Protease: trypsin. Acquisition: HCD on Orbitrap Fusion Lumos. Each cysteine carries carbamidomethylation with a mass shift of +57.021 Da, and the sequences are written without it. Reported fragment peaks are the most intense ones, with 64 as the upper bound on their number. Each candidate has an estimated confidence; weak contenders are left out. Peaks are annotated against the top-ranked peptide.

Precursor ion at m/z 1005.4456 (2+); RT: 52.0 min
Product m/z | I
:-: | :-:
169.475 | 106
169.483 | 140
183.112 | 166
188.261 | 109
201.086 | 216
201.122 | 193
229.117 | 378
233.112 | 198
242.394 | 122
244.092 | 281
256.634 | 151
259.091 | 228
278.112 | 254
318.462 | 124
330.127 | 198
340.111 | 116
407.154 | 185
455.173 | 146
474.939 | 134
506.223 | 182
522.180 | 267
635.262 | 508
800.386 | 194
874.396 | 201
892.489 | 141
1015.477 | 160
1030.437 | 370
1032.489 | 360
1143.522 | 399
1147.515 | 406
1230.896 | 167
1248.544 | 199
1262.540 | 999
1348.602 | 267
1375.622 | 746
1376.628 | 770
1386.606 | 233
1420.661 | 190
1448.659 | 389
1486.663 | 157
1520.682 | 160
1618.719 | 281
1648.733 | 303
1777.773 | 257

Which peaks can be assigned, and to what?
y2 +VD = 233.112, y9 = 1032.489, y10 +D = 1147.515, y11 +D = 1262.540, y12 +I = 1375.622, y14 +NE = 1618.719, b2 +ID = 229.117, b4 +YN = 506.223, b5 +E = 635.262, b10 = 1248.544, b12 +VT = 1448.659, b14 +AE = 1648.733, b15 +E = 1777.773, y13-H2O = 1486.663, a2 = 201.122, a12 = 1420.661, internal AE = 201.086, internal NE = 244.092, internal EE = 259.091, internal YN = 278.112, internal AEE = 330.127, internal YNE = 407.154, internal DYNE = 522.180, y12 M+1 = 1376.628

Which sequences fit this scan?
* IDYNEIDDNRVTAEEVD (near certain, 99%)

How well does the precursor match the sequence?
Error in ppm: -4.7 (calculated m/z 1005.4504).

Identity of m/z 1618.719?
The peak at m/z 1618.719 comes from y14, that is, the last 14 residues (NEIDDNRVTAEEVD), charge 1+.

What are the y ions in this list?
y2, y9, y10, y11, y12 and y14.